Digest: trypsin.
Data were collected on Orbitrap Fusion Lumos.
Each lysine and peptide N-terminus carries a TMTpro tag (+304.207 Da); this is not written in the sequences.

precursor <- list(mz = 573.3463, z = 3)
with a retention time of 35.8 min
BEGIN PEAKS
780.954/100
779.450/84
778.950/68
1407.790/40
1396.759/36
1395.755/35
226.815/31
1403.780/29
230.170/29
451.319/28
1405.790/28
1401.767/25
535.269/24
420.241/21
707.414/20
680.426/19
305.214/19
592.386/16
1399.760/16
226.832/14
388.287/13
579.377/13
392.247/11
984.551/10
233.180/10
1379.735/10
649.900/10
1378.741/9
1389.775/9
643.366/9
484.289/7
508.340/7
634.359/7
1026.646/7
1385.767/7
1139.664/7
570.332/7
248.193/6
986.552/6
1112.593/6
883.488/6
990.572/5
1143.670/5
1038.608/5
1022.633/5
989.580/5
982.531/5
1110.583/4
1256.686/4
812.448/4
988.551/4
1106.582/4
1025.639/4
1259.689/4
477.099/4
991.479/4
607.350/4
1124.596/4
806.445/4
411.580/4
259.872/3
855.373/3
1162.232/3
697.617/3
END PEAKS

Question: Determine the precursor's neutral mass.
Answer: (m/z − 1.00728) × 3 = 1717.017 Da.

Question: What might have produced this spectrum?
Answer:
1. DDKATQK - 0.99

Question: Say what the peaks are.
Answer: y1 at 451.32; b2 at 535.27; b1 at 420.24; y3 at 680.43; cleaved tag at 305.21; y5++ at 592.39; y2 at 579.38; a1 at 392.25; y6++ at 649.90; b3++ at 484.29; b6++ at 634.36; b5 at 1139.66; b5++ at 570.33; b4 at 1038.61